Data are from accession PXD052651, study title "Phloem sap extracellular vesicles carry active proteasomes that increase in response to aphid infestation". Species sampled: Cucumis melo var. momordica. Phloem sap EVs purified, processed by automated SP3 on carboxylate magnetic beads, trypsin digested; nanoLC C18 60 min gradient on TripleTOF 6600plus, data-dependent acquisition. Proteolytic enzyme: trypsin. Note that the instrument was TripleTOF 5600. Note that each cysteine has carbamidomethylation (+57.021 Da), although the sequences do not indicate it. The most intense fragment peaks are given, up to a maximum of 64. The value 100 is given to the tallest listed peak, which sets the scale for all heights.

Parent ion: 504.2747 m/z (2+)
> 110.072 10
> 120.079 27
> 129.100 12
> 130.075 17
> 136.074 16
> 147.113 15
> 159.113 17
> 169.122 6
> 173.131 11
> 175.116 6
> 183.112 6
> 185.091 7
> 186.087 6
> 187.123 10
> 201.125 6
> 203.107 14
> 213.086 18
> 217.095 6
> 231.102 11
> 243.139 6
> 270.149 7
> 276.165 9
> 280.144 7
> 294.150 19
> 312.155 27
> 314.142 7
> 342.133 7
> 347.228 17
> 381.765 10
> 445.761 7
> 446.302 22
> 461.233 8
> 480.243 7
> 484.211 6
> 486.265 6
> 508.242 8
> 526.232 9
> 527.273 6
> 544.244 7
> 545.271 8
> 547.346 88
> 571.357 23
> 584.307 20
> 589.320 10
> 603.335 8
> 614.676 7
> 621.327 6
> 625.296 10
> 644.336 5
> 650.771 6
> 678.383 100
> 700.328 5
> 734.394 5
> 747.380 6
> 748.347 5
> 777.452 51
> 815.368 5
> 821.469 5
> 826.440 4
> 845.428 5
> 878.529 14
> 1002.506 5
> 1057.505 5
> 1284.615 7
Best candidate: ETVMTVSLK
ID confidence: near certain
Alternatives: -
Modifications: none
Chemical formula: C43H78N10O15S
Precursor error: -2.0 ppm
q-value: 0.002
Taxon: Cucumis melo
Neutral mass: 1006.535 Da
Order not fixed by the main ion series: E1-T2
Interpreted peaks: 147.113 y1, 183.112 int TV-H2O, 201.125 int TV, 213.086 b2-H2O, 312.155 b3-H2O, 347.228 y3, 446.302 y4, 544.244 b5-H2O, 547.346 y5, 678.383 y6, 748.347 b7, 777.452 y7